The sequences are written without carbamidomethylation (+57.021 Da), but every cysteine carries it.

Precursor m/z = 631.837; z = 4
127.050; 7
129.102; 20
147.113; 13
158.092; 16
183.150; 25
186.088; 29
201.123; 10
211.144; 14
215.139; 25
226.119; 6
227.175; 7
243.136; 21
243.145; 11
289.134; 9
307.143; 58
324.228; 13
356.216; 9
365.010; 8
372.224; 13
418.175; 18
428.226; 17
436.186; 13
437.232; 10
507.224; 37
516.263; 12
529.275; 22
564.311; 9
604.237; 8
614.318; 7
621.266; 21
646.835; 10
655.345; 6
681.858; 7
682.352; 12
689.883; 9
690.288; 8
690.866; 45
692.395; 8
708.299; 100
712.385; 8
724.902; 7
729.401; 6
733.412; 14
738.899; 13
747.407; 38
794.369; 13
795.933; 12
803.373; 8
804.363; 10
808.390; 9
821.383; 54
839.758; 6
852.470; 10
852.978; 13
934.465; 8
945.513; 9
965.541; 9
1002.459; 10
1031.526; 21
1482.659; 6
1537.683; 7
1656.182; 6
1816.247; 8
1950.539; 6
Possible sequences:
- NANKTPDKLQQAALPLLSNAECK - near certain
Modified residues: only the fixed ones
Monoisotopic mass: 2523.3115 Da
Measured neutral mass: 2523.319 Da
Ion assignments: [(129.102, "y1-H2O+"), (147.113, "y1+"), (158.092, "a2+"), (183.150, "internal-LP-CO"), (186.088, "b2+"), (201.123, "internal-LS"), (211.144, "internal-LP"), (227.175, "internal-LL"), (243.145, "internal-NK"), (289.134, "y2-H2O+"), (307.143, "y2+"), (324.228, "internal-LPL"), (418.175, "y3-H2O+"), (428.226, "b4+"), (436.186, "y3+"), (437.232, "b12+++"), (507.224, "y4+"), (516.263, "y9++"), (529.275, "b5+"), (604.237, "y5-NH3+"), (621.266, "y5+"), (646.835, "b12-NH3++"), (655.345, "b12++"), (681.858, "b13-H2O++"), (682.352, "b13-NH3++"), (690.288, "y6-H2O+"), (690.866, "b13++"), (708.299, "y6+"), (738.899, "b14-NH3++"), (747.407, "b14++"), (795.933, "b15++"), (803.373, "y7-H2O+"), (804.363, "y7-NH3+"), (821.383, "y7+"), (852.470, "b16++"), (852.978, "b16++ 13C"), (934.465, "y8+"), (1031.526, "y9+")]

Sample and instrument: Derived from Homo sapiens. Experimental condition: clinical group: histologically normal; time: adult; material: pancreas; extract: basic reversed-phase peptide fractionation; method: basic reversed-phase fractionation, LTQ Orbitrap Elite; fraction: 16. Note that fragmentation was by HCD.